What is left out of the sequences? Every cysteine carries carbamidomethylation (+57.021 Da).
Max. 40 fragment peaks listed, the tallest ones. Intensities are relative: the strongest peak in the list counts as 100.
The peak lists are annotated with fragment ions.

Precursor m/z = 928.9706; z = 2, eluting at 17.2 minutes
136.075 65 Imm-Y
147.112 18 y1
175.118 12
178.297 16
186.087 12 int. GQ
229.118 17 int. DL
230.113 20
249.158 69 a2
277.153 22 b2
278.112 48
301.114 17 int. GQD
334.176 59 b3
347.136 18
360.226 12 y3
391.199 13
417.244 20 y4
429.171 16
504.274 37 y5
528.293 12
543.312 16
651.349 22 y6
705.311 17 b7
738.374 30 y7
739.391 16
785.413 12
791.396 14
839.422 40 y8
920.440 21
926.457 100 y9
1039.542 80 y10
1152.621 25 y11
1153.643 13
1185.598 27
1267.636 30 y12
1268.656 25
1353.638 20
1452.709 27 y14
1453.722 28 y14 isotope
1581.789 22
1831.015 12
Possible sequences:
- LYGAGQDLLSTSFSGNVK	confident, 99%
Modified residues: none | Formula: C82H129N21O28 | Theoretical neutral mass: 1855.9316 Da | Backbone bonds with an ion: 14 of 17 | From protein: Fructose-1,6-bisphosphate aldolase/phosphatase (fbp, Q6M0F4) | Measured neutral mass: 1855.927 Da | Order not fixed by the main ion series: L1-Y2, G5-Q6, N16-V17

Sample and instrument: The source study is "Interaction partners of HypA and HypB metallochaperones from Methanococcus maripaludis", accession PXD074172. Sample species: Methanococcus maripaludis. Experimental condition: material: Strep-Tactin affinity-purified protein complexes. The peptides come from proteins digested with trypsin. Acquisition instrument: Orbitrap Fusion Lumos.